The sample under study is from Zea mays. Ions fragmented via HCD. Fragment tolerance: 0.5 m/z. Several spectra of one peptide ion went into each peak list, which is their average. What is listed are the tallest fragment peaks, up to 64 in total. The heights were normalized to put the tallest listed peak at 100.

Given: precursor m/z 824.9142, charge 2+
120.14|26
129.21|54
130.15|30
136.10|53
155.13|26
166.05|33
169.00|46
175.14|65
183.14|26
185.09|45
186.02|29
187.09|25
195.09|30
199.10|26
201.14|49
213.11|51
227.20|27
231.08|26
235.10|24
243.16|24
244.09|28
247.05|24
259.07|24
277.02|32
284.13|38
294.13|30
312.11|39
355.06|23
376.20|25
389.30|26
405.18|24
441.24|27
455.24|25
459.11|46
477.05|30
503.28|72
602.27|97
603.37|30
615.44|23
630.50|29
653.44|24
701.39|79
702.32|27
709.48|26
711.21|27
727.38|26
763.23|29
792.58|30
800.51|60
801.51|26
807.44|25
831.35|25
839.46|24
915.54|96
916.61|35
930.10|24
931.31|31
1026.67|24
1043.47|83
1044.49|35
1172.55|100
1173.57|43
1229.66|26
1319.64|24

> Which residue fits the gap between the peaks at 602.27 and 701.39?
A residue mass of 99.07, that of valine (V), matches the observed gap of 99.12.

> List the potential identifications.
ETVM(+15.99)EQDVVVNLTR - almost certain, 99%

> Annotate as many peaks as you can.
- y1+, 175.14
- y3+, 389.30
- y4+, 503.28
- y5+, 602.27
- y6+, 701.39
- y7+, 800.51
- y8+, 915.54
- y9+, 1043.47
- y10+, 1172.55
- y11+, 1319.64
- b2+, 231.08
- b4+, 477.05
- y2-NH3+, 259.07
- b2-H2O+, 213.11
- b3-H2O+, 312.11
- b4-H2O+, 459.11
- b7-H2O+, 831.35
- b8-NH3+, 931.31
- y5+ 13C, 603.37
- y6+ 13C, 702.32
- y7+ 13C, 801.51
- y8+ 13C, 916.61
- y9+ 13C, 1044.49
- y10+ 13C, 1173.57

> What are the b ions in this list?
b2 and b4.

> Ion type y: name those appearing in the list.
y1, y3, y4, y5, y6, y7, y8, y9, y10 and y11.